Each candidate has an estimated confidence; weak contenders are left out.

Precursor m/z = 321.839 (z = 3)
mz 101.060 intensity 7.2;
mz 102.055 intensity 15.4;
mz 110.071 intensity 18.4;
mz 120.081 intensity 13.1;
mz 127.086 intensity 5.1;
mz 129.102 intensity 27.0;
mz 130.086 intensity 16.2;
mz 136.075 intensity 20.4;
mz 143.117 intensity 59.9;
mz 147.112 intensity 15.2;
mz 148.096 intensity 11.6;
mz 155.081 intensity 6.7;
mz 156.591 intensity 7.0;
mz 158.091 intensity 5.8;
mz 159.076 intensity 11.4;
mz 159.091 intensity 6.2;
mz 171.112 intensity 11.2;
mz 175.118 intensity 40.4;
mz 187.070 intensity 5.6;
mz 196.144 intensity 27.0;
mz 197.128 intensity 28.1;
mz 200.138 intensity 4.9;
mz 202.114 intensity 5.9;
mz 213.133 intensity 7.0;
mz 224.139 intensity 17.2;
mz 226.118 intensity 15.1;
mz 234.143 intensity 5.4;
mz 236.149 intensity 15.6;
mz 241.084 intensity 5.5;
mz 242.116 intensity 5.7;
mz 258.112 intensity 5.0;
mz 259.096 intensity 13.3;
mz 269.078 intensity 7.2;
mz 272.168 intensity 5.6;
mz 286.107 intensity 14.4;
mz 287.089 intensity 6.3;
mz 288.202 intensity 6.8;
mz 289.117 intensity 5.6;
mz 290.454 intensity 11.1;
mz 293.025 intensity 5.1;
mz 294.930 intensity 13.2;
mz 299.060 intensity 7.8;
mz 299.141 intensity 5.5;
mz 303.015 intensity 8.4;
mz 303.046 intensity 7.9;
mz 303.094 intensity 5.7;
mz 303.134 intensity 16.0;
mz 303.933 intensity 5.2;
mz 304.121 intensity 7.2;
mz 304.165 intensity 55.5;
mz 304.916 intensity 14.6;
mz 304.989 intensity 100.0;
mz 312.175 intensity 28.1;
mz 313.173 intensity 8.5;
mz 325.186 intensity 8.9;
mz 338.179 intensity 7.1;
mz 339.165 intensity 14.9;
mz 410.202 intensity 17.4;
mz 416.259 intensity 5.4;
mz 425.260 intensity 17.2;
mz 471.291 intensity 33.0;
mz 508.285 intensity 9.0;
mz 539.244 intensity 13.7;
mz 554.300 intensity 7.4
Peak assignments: 175.12: y1 +R | 312.18: y2 +H | 156.59: y2++ | 425.26: y3 +I | 213.13: y3++ | 554.30: y4 +E | 313.17: y5++ +A | 339.17: b3 +[Gln->pyro-Glu]-QLN | 410.20: b4 +A | 539.24: b5 +E | 158.09: y1-NH3 | 304.17: y5-H2O++ | 197.13: a2 | 102.06: imm E | 110.07: imm H
Ranking:
#1 [Gln->pyro-Glu]-QLNAEIHR (prob. 0.95)
Modified residues: cyclisation to pyroglutamate on the N-terminus
Formula: C41H66N14O13
Theoretical neutral mass: 962.4934 Da
Matched intensity: 30%
Backbone bonds with an ion: 5 of 7
Organism: Arabidopsis thaliana
Order not fixed by the main ion series: Q1-N3

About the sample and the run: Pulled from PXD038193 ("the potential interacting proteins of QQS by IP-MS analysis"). Sample: Arabidopsis thaliana. The sample: material: anthers; time: flower stage 12-15; genotype: wild type; extract: anti-GFP immunoprecipitation. For digestion, trypsin was used. Instrument and fragmentation method: LTQ, HCD.